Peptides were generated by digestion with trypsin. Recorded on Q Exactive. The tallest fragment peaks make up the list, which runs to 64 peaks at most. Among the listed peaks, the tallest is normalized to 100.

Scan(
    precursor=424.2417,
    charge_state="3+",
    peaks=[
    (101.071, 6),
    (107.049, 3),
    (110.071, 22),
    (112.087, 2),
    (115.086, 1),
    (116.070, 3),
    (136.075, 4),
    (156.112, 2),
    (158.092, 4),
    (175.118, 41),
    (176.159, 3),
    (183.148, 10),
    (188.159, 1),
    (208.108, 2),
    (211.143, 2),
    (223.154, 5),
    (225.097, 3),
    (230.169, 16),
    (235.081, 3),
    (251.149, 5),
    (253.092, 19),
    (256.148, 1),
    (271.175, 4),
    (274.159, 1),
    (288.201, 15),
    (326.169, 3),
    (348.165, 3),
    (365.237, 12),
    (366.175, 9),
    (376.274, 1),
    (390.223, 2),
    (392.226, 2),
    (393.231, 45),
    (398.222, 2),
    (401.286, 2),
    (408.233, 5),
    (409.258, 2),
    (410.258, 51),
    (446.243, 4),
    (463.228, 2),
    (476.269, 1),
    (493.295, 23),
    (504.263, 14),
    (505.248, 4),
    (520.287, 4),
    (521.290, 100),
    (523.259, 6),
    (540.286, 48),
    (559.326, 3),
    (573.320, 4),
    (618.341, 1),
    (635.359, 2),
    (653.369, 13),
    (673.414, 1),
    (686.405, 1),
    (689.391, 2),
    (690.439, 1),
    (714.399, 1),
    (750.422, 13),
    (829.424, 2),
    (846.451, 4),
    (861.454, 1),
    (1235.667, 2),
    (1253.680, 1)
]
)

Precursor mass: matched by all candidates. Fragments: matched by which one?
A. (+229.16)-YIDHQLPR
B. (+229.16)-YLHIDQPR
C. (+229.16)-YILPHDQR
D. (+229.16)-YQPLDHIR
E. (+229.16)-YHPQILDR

(D)

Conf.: 99%
Interpreted peaks: Imm-Q at 101.071, Imm-H at 110.071, Imm-R-NH3 at 112.087, Imm-Y at 136.075, y1-NH3 at 158.092, y1 at 175.118, int(PL-CO) at 183.148, int(PL) at 211.143, int(HI-CO) at 223.154, int(DH-CO) at 225.097, cleaved tag at 230.169, int(HI) at 251.149, int(DH) at 253.092, y2-NH3 at 271.175, y2 at 288.201, int(PLD) at 326.169, a1 at 365.237, int(LDH) at 366.175, b1 at 393.231, y3-NH3 at 408.233, int(PLDH) at 463.228, a2 at 493.295, b2-NH3 at 504.263, b2 at 521.290, y4-NH3 at 523.259, y4 at 540.286, b3 at 618.341, y5-H2O at 635.359, y5 at 653.369, b4-NH3 at 714.399, y6 at 750.422, b5-NH3 at 829.424, b5 at 846.451, y7-NH3 at 861.454